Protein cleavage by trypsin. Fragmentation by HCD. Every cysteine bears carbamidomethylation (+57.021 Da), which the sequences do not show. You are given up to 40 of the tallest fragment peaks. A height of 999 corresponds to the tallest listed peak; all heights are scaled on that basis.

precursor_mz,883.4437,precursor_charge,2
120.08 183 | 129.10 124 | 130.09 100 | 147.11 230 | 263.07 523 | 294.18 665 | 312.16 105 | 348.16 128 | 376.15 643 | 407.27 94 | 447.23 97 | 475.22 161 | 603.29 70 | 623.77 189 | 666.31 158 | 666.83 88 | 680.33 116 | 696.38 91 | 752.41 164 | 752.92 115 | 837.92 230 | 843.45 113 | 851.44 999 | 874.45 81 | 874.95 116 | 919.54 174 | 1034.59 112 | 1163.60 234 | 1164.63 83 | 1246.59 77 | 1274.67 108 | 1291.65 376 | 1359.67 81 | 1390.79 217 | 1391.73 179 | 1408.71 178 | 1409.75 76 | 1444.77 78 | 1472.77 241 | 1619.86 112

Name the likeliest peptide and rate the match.
M(ox)DLVQEDQRDLIFK (high, 99%)

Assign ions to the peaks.
120.08 [imm(F)], 129.10 [y1-18], 130.09 [y1-17], 147.11 [y1], 263.07 [b2], 294.18 [y2], 312.16 [b3-64], 348.16 [a3], 376.15 [b3], 407.27 [y3], 475.22 [b4], 603.29 [b5], 623.77 [b10(2+)], 680.33 [b11(2+)], 752.41 [y12(2+)], 851.44 [parent-64(2+)], 874.45 [parent-18(2+)], 874.95 [parent-18(2+) isotope], 919.54 [y7], 1163.60 [y9], 1291.65 [y10], 1408.71 [b12-64]

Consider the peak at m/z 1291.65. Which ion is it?
The ion y10 gives the peak at m/z 1291.65; it corresponds to the last 10 residues (QEDQRDLIFK), charge 1+.

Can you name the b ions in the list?
b2, b3, b4, b5, b10 and b11.

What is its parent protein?
Ras-related GTP-binding protein A (RRAGA, Q7L523), residues 129 to 142 (other genes whose proteins hold it: 1).